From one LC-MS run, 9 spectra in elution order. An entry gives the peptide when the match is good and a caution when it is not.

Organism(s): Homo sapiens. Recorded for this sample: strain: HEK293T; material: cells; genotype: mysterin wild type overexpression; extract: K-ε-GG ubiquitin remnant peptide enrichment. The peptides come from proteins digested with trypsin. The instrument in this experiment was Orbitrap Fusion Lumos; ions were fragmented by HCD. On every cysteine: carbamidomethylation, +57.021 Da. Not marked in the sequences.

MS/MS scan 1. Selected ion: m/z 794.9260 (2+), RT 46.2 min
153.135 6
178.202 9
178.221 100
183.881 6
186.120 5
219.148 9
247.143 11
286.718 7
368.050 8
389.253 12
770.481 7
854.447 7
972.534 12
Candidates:
1. VFANNADQQLVK[GG]K, 85%
2. VFANNADQQLVKK[GG], 5%
The site of the modification is ambiguous.
Monoisotopic mass: 1587.8369 Da | Bonds covered: 3 of 12 | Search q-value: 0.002 | Protein match: PCI domain-containing protein 2 (PCID2, Q5JVF3)
Fragment annotation for the first candidate:
153.135 6 unknown
178.202 9 unknown
178.221 100 unknown
183.881 6 unknown
186.120 5 unknown
219.148 9 a2
247.143 11 b2
286.718 7 unknown
368.050 8 unknown
389.253 12 y2
770.481 7 unknown
854.447 7 unknown
972.534 12 y7

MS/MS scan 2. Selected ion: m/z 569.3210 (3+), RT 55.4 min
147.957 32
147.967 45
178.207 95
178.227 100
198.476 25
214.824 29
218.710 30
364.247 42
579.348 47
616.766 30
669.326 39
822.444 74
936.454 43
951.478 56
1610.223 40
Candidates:
1. K[GG]GKLTLEDQATFIK, 30%
2. KGK[GG]LTLEDQATFIK, 30%
The site of the modification is ambiguous.
Fragment annotation for the first candidate:
147.957 32 unknown
147.967 45 unknown
178.207 95 unknown
178.227 100 unknown
198.476 25 unknown
214.824 29 unknown
218.710 30 unknown
364.247 42 unknown
579.348 47 y5
616.766 30 unknown
669.326 39 unknown
822.444 74 y7
936.454 43 unknown
951.478 56 y8
1610.223 40 unknown

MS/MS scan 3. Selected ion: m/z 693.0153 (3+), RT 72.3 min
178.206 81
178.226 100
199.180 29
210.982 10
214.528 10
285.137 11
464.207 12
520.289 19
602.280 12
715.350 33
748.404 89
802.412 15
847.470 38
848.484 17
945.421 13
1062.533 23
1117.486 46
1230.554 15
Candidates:
1. FHSETLTEGDLVDLMK[GG]K, 85%
Monoisotopic mass: 2076.0198 Da | Bonds covered: 7 of 16 | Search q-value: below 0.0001 | Protein match: Carbonyl reductase [NADPH] 3 (CBR3, O75828)
Fragment annotation:
178.206 81 unknown
178.226 100 unknown
199.180 29 unknown
210.982 10 unknown
214.528 10 unknown
285.137 11 b2
464.207 12 b8-H2O 2+
520.289 19 y3
602.280 12 unknown
715.350 33 b6
748.404 89 y5
802.412 15 unknown
847.470 38 y6
848.484 17 unknown
945.421 13 b8
1062.533 23 unknown
1117.486 46 b10
1230.554 15 b11

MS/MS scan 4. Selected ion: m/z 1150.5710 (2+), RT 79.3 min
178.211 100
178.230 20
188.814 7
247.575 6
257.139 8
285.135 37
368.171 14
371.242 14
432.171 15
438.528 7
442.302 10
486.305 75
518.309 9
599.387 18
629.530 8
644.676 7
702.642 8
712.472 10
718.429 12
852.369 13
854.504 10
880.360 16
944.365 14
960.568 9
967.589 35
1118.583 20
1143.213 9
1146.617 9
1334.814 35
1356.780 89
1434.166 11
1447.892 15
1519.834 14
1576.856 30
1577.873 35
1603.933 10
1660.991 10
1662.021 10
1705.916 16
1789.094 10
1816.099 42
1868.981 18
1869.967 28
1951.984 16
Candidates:
1. FHM[Oxidation]YEGYPLWK[GG]VTFPVR, 99%
Monoisotopic mass: 2299.1248 Da | Bonds covered: 10 of 16 | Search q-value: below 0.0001 | Protein match: Purine nucleoside phosphorylase (PNP, P00491)
Fragment annotation:
178.211 100 unknown
178.230 20 unknown
188.814 7 unknown
247.575 6 unknown
257.139 8 a2
285.135 37 b2
368.171 14 b3-CH4SO
371.242 14 y3
432.171 15 b3
438.528 7 unknown
442.302 10 unknown
486.305 75 unknown
518.309 9 y4
599.387 18 unknown
629.530 8 unknown
644.676 7 unknown
702.642 8 unknown
712.472 10 unknown
718.429 12 y6
852.369 13 unknown
854.504 10 unknown
880.360 16 b7-CH4SO
944.365 14 b7
960.568 9 y7
967.589 35 unknown
1118.583 20 unknown
1143.213 9 unknown
1146.617 9 unknown
1334.814 35 unknown
1356.780 89 y10
1434.166 11 unknown
1447.892 15 unknown
1519.834 14 y11
1576.856 30 y12
1577.873 35 unknown
1603.933 10 unknown
1660.991 10 unknown
1662.021 10 unknown
1705.916 16 y13
1789.094 10 unknown
1816.099 42 unknown
1868.981 18 y14
1869.967 28 unknown
1951.984 16 unknown

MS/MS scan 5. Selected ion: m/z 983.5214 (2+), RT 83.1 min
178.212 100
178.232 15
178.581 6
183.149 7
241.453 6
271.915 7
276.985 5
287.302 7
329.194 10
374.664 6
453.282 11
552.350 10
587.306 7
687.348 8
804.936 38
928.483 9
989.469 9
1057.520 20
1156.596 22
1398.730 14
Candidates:
1. [Gln->pyro-Glu]-QFVPIK[GG]VEQIEAGTPGR, 90%
Monoisotopic mass: 1965.0320 Da | Bonds covered: 7 of 16 | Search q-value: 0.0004 | Protein match: Thioredoxin reductase 1, cytoplasmic (TXNRD1, Q16881)
Fragment annotation:
178.212 100 unknown
178.232 15 unknown
178.581 6 unknown
183.149 7 unknown
241.453 6 unknown
271.915 7 unknown
276.985 5 unknown
287.302 7 unknown
329.194 10 y3
374.664 6 unknown
453.282 11 int PIK[GG]
552.350 10 int VPIK[GG]
587.306 7 unknown
687.348 8 y7
804.936 38 y14 2+
928.483 9 y9
989.469 9 unknown
1057.520 20 y10
1156.596 22 y11
1398.730 14 y12

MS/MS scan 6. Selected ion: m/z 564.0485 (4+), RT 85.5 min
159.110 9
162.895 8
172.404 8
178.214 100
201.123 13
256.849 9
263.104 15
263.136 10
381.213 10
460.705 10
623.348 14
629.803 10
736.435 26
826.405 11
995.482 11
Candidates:
1. FDLQVEHPYQFLLK[GG]YAK, 90%
Monoisotopic mass: 2252.1630 Da | Bonds covered: 4 of 16 | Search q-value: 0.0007 | Protein match: Cyclin-K (CCNK, O75909)
Fragment annotation:
159.110 9 unknown
162.895 8 unknown
172.404 8 unknown
178.214 100 unknown
201.123 13 y2-NH3
256.849 9 unknown
263.104 15 b2
263.136 10 unknown
381.213 10 y3
460.705 10 unknown
623.348 14 y4
629.803 10 unknown
736.435 26 y5
826.405 11 unknown
995.482 11 unknown

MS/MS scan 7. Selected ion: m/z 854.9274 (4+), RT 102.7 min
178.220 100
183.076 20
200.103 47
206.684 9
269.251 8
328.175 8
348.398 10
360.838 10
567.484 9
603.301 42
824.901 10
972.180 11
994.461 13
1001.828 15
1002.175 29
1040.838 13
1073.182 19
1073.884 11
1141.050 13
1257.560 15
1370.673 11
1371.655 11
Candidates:
1. AQVDPLSALK[GG]YLQNDLYITVDHSDPEETK, 60%
Fragment annotation:
178.220 100 unknown
183.076 20 b2-NH3
200.103 47 b2
206.684 9 unknown
269.251 8 unknown
328.175 8 unknown
348.398 10 unknown
360.838 10 unknown
567.484 9 unknown
603.301 42 y5
824.901 10 unknown
972.180 11 unknown
994.461 13 unknown
1001.828 15 y25 3+
1002.175 29 unknown
1040.838 13 unknown
1073.182 19 y27 3+
1073.884 11 unknown
1141.050 13 unknown
1257.560 15 y11
1370.673 11 unknown
1371.655 11 unknown

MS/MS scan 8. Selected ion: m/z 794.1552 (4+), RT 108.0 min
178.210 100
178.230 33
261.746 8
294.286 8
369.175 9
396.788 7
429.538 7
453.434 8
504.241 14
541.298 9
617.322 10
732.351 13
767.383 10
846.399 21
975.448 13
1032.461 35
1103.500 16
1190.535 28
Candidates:
1. EALGGINELK[GG]VFVDLASISAGENDIDVDR, 90%
Monoisotopic mass: 3172.5888 Da | Bonds covered: 9 of 28 | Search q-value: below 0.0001 | Protein match: E3 ubiquitin-protein ligase RNF213 (RNF213, Q63HN8)
Fragment annotation:
178.210 100 unknown
178.230 33 unknown
261.746 8 unknown
294.286 8 unknown
369.175 9 unknown
396.788 7 unknown
429.538 7 unknown
453.434 8 unknown
504.241 14 y4
541.298 9 b6
617.322 10 y5
732.351 13 y6
767.383 10 unknown
846.399 21 y7
975.448 13 y8
1032.461 35 y9
1103.500 16 y10
1190.535 28 y11

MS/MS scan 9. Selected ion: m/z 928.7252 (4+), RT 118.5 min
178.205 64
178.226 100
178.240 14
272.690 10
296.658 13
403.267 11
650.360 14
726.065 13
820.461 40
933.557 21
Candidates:
1. QDVYDLLK[GG]TNLYQDDAVTGEAAGLALGLVM[Oxidation]LGSK, 60%
Fragment annotation:
178.205 64 unknown
178.226 100 unknown
178.240 14 unknown
272.690 10 unknown
296.658 13 unknown
403.267 11 unknown
650.360 14 y6
726.065 13 unknown
820.461 40 y8
933.557 21 y9